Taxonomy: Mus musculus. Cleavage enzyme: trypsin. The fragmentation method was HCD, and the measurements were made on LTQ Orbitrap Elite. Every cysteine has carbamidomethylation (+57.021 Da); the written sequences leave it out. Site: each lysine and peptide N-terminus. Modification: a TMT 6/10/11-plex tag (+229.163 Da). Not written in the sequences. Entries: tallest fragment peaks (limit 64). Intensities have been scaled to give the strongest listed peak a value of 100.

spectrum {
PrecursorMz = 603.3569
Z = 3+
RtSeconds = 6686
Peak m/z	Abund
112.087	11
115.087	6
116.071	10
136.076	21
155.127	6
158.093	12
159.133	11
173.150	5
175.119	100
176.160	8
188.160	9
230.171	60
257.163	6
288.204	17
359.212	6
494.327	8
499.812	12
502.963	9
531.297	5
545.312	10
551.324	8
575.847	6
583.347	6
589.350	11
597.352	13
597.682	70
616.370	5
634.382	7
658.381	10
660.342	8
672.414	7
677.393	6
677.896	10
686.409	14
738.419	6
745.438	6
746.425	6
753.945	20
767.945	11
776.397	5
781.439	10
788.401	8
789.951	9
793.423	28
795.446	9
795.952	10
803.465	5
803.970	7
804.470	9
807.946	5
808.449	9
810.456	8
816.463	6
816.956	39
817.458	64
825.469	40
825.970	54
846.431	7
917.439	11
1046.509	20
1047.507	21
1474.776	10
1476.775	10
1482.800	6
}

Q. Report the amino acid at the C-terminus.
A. Arginine (R).

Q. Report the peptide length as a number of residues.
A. A total of 12 residues.

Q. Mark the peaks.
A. y1 +R 175.119; y7 793.423; y8(2+) +K 575.847; y11(2+) +GQR 746.425; b4 658.381; b9(2+) 686.409; b10(2+) +Y 767.945; y1-17 158.093; y2-17 257.163; y7-17 776.397; b5-17(2+) 499.812; b8-17(2+) 634.382; b9-18(2+) 677.393; b9-17(2+) 677.896; p-18(3+) 597.352; p-17(3+) 597.682; imm. R-17 112.087; imm. Y 136.076; intact tag 230.171

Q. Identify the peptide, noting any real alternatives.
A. SGQRKPATSYVR, 99%